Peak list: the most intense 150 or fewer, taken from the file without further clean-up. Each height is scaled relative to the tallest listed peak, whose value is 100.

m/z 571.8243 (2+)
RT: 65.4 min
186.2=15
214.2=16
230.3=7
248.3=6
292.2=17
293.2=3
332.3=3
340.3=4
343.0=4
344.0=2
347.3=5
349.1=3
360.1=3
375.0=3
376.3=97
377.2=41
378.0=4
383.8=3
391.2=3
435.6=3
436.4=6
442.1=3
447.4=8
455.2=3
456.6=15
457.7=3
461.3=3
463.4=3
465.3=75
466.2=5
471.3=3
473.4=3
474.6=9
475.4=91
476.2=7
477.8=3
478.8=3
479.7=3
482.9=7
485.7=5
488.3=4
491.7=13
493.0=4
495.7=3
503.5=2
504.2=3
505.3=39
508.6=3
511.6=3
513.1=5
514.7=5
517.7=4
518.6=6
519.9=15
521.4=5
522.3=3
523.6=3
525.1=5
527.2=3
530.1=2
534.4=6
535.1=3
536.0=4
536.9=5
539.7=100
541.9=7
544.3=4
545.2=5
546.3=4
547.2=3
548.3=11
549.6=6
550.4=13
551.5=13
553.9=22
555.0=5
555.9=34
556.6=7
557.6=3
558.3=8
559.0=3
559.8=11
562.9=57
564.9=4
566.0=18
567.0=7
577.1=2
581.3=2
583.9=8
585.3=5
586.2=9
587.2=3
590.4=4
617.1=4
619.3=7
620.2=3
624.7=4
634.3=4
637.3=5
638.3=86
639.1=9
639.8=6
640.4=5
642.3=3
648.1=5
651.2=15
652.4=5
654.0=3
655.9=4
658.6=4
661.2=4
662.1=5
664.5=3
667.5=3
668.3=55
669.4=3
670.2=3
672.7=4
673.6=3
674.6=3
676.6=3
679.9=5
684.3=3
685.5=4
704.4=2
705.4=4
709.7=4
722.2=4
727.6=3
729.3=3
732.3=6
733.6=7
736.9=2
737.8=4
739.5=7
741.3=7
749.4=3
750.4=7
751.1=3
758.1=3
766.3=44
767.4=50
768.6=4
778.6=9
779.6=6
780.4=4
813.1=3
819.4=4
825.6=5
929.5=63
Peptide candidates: {"NVYQYVK(+229.16)": 0.99}
Mods: a TMT 6/10/11-plex tag on K7
Monoisotopic mass: 1141.6334 Da
Mass error: +0.5 ppm
Share of listed intensity explained: 45%
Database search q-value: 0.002
Protein match: Ribosomal protein L34e (PAPYR_1275, A0ABQ8USI9)
Position in protein: 30-36
Taxon: Paratrimastix pyriformis
Precursor neutral mass: 1141.634 Da
Peak annotations: 186.2 [a2], 214.2 [b2], 376.3 [y1], 465.3 [y5++], 475.4 [y2], 476.2 [y2 isotope], 505.3 [b4], 562.9 [p-H2O++], 638.3 [y3], 668.3 [b5], 669.4 [b5 isotope], 750.4 [b6-NH3], 766.3 [y4], 767.4 [b6], 929.5 [y5]

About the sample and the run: organism=Paratrimastix pyriformis. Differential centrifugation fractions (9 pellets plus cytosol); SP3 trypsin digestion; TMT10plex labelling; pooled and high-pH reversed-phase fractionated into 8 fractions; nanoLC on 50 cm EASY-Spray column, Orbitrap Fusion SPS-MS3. Recorded for this sample: material: cells; tmt channels: differential centrifugation subcellular fractions (LOPIT). The proteins were cleaved with trypsin. Instrument: Orbitrap Fusion (fragmentation by CID). Expect fragment mass errors of up to 0.5 m/z.